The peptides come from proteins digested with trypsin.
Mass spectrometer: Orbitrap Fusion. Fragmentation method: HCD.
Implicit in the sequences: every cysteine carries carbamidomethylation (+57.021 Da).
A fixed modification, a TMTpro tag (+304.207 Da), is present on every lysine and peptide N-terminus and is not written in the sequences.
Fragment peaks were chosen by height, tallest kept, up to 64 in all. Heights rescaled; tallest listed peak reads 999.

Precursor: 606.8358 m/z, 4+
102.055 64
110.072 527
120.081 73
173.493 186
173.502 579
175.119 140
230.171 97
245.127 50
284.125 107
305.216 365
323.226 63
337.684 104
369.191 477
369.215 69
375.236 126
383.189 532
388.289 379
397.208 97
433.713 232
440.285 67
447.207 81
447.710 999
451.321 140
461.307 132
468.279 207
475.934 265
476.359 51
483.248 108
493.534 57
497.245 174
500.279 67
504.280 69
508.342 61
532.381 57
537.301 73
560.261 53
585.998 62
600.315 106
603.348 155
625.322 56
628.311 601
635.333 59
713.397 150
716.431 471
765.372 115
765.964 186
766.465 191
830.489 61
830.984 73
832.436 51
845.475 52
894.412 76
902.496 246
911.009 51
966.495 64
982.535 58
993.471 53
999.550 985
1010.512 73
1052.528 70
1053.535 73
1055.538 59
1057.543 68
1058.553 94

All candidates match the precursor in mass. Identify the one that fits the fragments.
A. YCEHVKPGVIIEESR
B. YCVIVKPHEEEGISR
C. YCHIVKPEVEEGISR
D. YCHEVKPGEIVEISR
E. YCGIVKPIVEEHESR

Answer D: YCHEVKPGEIVEISR. How many b and y ions match? 15 for A, 4 for B, 7 for C, 20 for D and 3 for E.

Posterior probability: 99%
Fragment annotation:
102.055	imm(E)
110.072	imm(H)
175.119	y1
245.127	y2-NH3
284.125	int. PGE
305.216	cleaved tag
375.236	y3
383.189	b3++
397.208	int. PGEI
440.285	a1
447.710	b4++
468.279	b1
475.934	b6+++
497.245	b5++
500.279	y9++
504.280	y4
532.381	int. VK
600.315	a2
603.348	y5
625.322	int. PGEIVE
628.311	b2
713.397	b6++
716.431	y6
765.372	b3
765.964	y11++
766.465	y11++ M+1
830.489	y12++
830.984	y12++ M+1
845.475	y7
894.412	b4
902.496	y8
999.550	y9